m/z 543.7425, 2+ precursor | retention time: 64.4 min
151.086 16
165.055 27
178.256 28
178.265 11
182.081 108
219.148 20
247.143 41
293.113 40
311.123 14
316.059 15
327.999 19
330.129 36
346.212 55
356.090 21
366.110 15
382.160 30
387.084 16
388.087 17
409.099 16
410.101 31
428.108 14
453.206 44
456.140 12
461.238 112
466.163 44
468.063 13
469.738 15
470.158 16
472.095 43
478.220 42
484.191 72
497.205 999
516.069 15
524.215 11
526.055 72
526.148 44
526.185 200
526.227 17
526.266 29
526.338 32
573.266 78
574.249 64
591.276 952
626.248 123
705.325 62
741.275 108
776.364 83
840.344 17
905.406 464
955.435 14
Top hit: FVVDPM(ox)AEY (prob. 0.99)
Elemental formula: C50H71N9O16S; Calculated mass: 1085.4739 Da; Precursor mass error: -3.2 ppm; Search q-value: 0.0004; Neutral mass: 1085.470 Da
Ions assigned:
182.081: y1+
219.148: a2+
247.143: b2+
293.113: y2-H2O+
311.123: y2+
346.212: b3+
382.160: y3+
461.238: b4+
626.248: y5+
705.325: b6+
741.275: y6+
776.364: b7+
840.344: y7+
905.406: b8+

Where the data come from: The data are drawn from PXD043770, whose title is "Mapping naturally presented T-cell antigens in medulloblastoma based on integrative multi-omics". The origin of the sample is Homo sapiens. Sample conditions: material: brain tumor tissue; clinical group: medulloblastoma; extract: HLA class I immunoprecipitation (W6/32). Digestion protocol: none (no protease). Tandem mass spectra were obtained on Orbitrap Fusion Lumos by means of CID fragmentation.